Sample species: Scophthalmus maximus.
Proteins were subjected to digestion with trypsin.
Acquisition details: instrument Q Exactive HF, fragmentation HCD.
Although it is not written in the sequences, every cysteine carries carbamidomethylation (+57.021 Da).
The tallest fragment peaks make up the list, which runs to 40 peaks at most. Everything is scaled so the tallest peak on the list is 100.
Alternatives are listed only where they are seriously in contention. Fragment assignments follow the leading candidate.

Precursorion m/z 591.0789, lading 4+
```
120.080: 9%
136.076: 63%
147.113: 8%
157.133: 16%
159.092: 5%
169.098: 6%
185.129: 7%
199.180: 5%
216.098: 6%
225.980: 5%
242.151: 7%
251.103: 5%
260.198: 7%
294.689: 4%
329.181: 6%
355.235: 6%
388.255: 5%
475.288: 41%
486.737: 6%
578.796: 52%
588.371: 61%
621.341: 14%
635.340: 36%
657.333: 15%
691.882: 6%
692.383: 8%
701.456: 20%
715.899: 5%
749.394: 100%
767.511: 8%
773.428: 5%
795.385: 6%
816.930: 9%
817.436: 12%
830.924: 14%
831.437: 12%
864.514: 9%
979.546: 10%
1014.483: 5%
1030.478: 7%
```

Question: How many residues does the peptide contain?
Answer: It has 22 residues.

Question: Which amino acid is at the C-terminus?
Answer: The residue is lysine (K).

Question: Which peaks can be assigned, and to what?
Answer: 136.076 is imm Y | 147.113 is y(1) | 157.133 is a(2) | 185.129 is b(2) | 216.098 is internal-SQ | 242.151 is b(3) | 260.198 is y(2) | 294.689 is y(5)^2 | 329.181 is internal-LSQ | 355.235 is b(4) | 388.255 is y(3) | 475.288 is y(4) | 578.796 is b(12)^2 | 588.371 is y(5) | 635.340 is b(13)^2 | 691.882 is b(14)^2 | 692.383 is b(14)^2 iso1 | 701.456 is y(6) | 749.394 is b(15)^2 | 773.428 is b(8)-17 | 830.924 is b(16)^2 | 864.514 is y(7) | 979.546 is y(8)

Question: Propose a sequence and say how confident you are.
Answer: ALGLIHANHGGDIIDYLLSQLK (0.99)

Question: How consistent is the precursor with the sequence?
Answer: Since the calculated m/z is 591.0786, the error works out to +0.5 ppm.

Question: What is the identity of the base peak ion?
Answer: Assignment for m/z 749.394: b(15)^2, i.e. the first 15 residues (ALGLIHANHGGDIID), charge 2+.